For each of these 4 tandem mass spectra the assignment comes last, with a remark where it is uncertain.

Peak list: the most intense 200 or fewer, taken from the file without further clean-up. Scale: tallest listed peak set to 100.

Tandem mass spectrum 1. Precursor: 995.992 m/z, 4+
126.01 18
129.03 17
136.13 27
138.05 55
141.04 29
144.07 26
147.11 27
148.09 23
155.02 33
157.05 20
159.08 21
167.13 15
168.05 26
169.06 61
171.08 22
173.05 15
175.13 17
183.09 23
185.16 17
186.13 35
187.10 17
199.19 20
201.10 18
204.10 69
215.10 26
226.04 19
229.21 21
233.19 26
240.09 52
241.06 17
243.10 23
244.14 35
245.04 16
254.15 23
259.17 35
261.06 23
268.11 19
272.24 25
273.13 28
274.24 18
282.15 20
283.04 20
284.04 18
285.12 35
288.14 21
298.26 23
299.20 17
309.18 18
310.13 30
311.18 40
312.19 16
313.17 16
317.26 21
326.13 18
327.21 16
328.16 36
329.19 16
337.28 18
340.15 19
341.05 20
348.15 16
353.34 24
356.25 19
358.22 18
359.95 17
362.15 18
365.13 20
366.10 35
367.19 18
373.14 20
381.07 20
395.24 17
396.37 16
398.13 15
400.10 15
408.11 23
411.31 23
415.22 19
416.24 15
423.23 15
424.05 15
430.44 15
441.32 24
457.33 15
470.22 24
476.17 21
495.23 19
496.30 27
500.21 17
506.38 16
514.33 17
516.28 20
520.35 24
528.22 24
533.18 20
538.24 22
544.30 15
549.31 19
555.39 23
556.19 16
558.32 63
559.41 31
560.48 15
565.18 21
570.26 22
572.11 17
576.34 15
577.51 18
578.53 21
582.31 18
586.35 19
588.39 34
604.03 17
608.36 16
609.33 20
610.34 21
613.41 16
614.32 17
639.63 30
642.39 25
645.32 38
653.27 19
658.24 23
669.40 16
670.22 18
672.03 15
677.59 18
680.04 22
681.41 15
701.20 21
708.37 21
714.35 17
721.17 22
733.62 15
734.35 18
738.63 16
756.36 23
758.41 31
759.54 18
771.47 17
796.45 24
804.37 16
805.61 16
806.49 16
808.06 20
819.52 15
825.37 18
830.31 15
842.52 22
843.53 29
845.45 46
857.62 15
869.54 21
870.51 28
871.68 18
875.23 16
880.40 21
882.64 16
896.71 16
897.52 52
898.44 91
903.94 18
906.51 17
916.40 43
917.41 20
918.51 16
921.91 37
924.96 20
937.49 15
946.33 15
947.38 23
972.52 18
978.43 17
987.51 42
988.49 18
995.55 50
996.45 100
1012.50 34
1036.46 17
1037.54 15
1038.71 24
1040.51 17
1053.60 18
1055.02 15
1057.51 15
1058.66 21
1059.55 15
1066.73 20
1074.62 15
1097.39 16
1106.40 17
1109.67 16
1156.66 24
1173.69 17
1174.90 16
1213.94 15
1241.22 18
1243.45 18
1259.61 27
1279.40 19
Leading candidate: no confident match

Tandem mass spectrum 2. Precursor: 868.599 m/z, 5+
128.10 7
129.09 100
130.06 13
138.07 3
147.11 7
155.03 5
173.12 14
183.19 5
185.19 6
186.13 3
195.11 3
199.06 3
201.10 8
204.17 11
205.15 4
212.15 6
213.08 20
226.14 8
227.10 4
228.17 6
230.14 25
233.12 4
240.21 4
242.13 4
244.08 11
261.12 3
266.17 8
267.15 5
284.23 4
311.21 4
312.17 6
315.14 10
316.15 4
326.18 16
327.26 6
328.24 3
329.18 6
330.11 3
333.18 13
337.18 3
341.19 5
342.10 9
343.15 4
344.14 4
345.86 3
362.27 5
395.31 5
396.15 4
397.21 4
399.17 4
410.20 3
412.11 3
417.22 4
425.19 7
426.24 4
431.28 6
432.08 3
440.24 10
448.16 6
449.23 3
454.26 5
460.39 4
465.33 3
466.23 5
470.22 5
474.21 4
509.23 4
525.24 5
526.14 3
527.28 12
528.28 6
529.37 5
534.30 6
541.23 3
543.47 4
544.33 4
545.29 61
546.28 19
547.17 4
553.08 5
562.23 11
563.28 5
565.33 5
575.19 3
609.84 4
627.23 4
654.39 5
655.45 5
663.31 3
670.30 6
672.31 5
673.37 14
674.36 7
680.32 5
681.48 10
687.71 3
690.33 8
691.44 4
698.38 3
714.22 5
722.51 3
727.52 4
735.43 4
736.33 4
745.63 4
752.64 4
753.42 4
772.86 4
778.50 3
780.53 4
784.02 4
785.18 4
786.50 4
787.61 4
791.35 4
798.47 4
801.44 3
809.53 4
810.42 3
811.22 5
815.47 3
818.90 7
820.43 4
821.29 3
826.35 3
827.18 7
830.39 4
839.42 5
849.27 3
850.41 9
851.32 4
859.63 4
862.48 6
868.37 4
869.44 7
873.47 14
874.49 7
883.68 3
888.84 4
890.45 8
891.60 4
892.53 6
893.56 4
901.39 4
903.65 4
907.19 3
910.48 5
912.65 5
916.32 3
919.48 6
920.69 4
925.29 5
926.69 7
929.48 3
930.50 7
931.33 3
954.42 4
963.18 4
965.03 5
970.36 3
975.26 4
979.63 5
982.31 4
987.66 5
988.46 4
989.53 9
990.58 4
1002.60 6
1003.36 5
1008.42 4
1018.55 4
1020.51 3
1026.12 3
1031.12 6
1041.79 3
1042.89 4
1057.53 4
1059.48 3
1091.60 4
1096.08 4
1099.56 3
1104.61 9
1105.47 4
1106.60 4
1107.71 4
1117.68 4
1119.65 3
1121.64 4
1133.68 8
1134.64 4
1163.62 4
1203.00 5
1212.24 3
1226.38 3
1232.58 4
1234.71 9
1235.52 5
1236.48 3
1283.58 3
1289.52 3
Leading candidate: unknown

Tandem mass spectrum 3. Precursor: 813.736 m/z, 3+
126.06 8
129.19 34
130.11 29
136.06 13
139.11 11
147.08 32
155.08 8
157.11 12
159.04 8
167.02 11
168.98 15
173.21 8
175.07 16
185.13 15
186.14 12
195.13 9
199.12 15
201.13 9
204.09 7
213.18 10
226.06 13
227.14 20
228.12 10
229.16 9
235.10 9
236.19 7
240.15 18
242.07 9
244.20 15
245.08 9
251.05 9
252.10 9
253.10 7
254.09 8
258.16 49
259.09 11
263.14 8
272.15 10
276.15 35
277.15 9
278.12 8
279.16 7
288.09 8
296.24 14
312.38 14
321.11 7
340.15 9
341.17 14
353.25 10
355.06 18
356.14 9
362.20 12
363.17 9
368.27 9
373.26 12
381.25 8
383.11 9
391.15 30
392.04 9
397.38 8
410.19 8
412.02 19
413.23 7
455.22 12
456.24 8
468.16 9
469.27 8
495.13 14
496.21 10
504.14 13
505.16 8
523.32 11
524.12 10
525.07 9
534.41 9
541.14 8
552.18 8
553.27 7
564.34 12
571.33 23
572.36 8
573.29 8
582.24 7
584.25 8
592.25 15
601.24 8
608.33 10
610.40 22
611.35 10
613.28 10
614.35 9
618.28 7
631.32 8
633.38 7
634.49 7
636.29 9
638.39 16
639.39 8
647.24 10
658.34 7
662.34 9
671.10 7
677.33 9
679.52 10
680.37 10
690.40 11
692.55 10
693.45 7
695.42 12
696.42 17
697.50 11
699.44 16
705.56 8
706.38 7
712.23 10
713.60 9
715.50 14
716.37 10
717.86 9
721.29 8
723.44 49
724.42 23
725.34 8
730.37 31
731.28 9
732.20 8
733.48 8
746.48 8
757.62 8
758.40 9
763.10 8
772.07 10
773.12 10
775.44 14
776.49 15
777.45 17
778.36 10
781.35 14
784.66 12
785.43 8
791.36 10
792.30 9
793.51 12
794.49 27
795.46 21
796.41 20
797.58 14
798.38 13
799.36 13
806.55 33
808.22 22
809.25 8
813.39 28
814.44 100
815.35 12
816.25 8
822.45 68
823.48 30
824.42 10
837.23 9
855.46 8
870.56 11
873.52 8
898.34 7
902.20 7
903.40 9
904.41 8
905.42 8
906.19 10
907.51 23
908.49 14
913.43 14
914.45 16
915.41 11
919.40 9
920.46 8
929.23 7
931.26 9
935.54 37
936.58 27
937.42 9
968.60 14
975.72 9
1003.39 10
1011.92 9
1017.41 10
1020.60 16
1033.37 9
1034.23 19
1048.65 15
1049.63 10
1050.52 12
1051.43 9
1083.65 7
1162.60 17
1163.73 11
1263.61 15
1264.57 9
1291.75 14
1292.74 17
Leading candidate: KEDIEPSNHENLIVLSAPT[Phospho]PR (prob. 0.70); else KEDIEPSNHENLIVLS[Phospho]APTPR (prob. 0.25)
Matched peaks under the best match: 175.07 (y1); 258.16 (b2); 272.15 (y2); 373.26 (b3); 523.32 (y5-H3PO4); 610.40 (y6-H3PO4); 611.35 (y6-H3PO4 iso1); 723.44 (y7-H3PO4 or b19^3); 799.36 (b7); 822.45 (y8-H3PO4); 823.48 (y8-H3PO4 iso1); 913.43 (b8); 935.54 (y9-H3PO4); 936.58 (y9-H3PO4 iso1); 1034.23 (y18^2); 1050.52 (b9); 1051.43 (b9 iso1)

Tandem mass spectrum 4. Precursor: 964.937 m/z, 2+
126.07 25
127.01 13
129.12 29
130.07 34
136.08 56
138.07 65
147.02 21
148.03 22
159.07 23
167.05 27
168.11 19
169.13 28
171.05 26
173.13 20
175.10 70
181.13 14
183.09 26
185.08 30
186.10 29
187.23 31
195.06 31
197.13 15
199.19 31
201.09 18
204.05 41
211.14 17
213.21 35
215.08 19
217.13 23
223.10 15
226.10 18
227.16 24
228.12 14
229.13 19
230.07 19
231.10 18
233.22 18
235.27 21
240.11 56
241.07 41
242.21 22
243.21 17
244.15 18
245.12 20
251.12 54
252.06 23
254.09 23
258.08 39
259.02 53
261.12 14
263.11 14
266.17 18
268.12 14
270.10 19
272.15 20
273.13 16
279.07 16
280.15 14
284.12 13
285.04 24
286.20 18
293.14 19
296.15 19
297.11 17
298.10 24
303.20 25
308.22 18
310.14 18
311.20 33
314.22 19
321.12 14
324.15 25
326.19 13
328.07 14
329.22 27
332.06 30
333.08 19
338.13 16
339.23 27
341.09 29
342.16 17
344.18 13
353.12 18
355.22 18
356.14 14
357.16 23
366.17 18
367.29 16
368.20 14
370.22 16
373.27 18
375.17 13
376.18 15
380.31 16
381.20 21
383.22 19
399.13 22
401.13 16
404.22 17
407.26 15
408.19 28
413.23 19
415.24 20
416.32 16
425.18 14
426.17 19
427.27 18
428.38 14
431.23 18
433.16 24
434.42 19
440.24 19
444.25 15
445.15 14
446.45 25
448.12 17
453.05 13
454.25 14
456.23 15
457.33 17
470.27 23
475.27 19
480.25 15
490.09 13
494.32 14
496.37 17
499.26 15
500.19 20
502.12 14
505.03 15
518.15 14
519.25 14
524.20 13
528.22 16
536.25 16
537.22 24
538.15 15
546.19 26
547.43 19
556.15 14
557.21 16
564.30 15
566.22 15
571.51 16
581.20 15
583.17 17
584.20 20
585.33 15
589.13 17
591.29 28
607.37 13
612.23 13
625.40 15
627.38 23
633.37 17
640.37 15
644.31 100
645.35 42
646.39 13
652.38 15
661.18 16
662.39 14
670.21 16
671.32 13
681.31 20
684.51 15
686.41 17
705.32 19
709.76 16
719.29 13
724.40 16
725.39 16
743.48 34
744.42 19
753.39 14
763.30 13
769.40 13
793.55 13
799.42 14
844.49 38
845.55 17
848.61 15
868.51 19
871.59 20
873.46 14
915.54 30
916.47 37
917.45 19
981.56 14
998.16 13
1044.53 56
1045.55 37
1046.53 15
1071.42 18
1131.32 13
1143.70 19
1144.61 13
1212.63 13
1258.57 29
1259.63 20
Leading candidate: SSTVS[Phospho]EDVEATVPMLQR (prob. 0.40); else SST[Phospho]VSEDVEATVPMLQR (prob. 0.25); else SS[Phospho]TVSEDVEATVPMLQR (prob. 0.20); else S[Phospho]STVSEDVEATVPMLQR (prob. 0.15)
Matched peaks under the best match: 175.10 (y1 or b2); 258.08 (b3-H2O); 303.20 (y2); 357.16 (b4-H2O); 375.17 (b4); 416.32 (y3); 444.25 (b5-H3PO4); 524.20 (b5-H2O); 644.31 (y5); 645.35 (y5 iso1); 725.39 (y6-H2O); 743.48 (y6); 744.42 (y6 iso1); 844.49 (y7); 845.55 (y7 iso1); 915.54 (y8); 1044.53 (y9); 1045.55 (y9 iso1); 1143.70 (y10); 1144.61 (y10 iso1)

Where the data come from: Sample: Mus musculus. Spectrometer: Orbitrap Fusion Lumos. Fragment m/z values are accurate only to about 0.5.